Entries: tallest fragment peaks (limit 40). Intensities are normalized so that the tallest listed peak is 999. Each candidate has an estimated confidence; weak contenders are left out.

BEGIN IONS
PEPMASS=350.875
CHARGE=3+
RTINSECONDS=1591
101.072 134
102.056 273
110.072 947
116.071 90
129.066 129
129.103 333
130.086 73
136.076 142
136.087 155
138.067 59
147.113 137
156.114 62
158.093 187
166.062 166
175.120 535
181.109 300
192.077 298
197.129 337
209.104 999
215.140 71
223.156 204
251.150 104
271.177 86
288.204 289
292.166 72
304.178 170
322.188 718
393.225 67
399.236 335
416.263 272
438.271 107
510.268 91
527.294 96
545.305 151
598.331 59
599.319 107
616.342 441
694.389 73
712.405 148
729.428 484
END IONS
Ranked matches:
1) LAHIAEQIR: secure
Modifications: none | Formula: C46H79N15O13 | Share of listed intensity explained: 75% | Residues the ladder does not order: L1-H3
Ion assignments:
209.104 → int. AH
110.072 → immonium H
322.188 → b3
175.120 → y1
729.428 → y6
616.342 → y5
399.236 → y3-NH3
181.109 → int. AH-CO
288.204 → y2
102.056 → immonium E
416.263 → y3
223.156 → int. HI-CO
158.093 → y1-NH3
304.178 → b3-H2O
545.305 → y4
712.405 → y6-NH3
101.072 → immonium Q
599.319 → y5-NH3
251.150 → int. HI
527.294 → y4-H2O
271.177 → y2-NH3
393.225 → int. AHIA
598.331 → y5-H2O

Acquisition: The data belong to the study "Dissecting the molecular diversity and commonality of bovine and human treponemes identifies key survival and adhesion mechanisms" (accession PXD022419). Sample conditions: material: cell pellet. Protein digestion was performed with trypsin. The spectra were recorded on Q Exactive.